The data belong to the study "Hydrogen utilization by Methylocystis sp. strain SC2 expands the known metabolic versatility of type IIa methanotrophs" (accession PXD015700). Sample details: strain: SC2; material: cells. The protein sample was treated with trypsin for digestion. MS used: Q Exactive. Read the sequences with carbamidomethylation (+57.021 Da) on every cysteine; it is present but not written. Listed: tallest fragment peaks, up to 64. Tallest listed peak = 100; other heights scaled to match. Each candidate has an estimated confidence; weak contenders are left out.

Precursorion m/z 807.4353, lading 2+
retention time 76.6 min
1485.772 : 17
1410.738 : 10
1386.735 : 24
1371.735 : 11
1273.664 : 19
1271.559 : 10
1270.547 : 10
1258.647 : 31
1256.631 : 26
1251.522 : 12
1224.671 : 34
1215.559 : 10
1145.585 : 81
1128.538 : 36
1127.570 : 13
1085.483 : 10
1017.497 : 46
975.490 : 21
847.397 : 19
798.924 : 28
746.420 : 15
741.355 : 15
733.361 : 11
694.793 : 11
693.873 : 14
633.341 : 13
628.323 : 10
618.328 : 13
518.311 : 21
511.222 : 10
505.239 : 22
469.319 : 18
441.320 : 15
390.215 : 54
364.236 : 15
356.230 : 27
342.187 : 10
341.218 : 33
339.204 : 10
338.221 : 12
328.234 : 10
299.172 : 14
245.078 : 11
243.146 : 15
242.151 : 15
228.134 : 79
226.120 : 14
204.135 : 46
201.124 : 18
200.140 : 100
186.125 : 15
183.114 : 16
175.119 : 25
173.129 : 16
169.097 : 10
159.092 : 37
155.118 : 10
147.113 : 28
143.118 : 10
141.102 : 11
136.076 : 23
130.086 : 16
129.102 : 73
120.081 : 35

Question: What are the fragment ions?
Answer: y1 147.11, y2 204.14, y3 390.22, y4 505.24, y5 618.33, y6 733.36, y7 847.40, y9 1017.50, y11 1258.65, y12 1371.74, y13 1485.77, b2 243.15, b3 356.23, b4 469.32, b11 1224.67, b12 1410.74, y1-H2O 129.10, y1-NH3 130.09, y2-H2O 186.13, y10-H2O 1127.57, y10-NH3 1128.54, b2-NH3 226.12, b3-H2O 338.22, b3-NH3 339.20, a3 328.23, a4 441.32, p-NH3²⁺ 798.92, int IQG 299.17, int NII 341.22, immonium W 159.09

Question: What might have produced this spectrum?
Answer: {"KNIIQGLNDIDWGK": "99%"}

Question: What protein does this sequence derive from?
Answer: CoA ester lyase (LMG27198_36190, A0A9W6LTK7, Methylocystis echinoides), residues 57 to 70; the same sequence is also encoded elsewhere (other genes: 2).

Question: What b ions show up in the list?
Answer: b2, b3, b4, b11 and b12.

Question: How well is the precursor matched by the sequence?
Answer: Calculated m/z: 807.4359; error: -0.8 ppm.

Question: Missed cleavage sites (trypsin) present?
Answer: The sequence shows 1: after K1.